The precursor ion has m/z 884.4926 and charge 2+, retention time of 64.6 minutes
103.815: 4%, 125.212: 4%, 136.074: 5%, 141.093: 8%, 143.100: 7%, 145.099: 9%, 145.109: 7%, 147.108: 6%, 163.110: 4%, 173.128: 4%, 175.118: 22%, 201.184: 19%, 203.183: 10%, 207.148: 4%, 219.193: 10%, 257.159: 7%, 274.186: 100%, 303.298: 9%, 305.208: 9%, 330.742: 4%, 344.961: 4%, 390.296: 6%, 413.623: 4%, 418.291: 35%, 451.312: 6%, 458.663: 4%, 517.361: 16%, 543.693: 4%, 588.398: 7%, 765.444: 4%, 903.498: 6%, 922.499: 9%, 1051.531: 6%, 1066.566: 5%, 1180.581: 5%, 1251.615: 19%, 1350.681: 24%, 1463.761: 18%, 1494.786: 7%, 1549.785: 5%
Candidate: (itraq8)-LVAEEGYTVLDVR
Certainty: high, 99%
Modifications: an iTRAQ 8-plex tag on the N-terminus
Monoisotopic mass: 1766.9721 Da
Precursor error: -0.8 ppm
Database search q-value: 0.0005
Precursor neutral mass: 1766.971 Da
Order taken from the database: T8-D11
Peaks accounted for: imm Y = 136.074; y1 = 175.118; y2-NH3 = 257.159; y2 = 274.186; a1 = 390.296; b1 = 418.291; b2 = 517.361; b3 = 588.398; b6 = 903.498; y8 = 922.499; y9 = 1051.531; b7 = 1066.566; y10 = 1180.581; y11 = 1251.615; y12 = 1350.681; b11 = 1494.786

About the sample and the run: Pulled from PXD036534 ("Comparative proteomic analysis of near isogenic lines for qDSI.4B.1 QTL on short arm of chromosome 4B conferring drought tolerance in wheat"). The analysed material came from Triticum aestivum. For digestion, trypsin was used. Instrument: Q Exactive HF.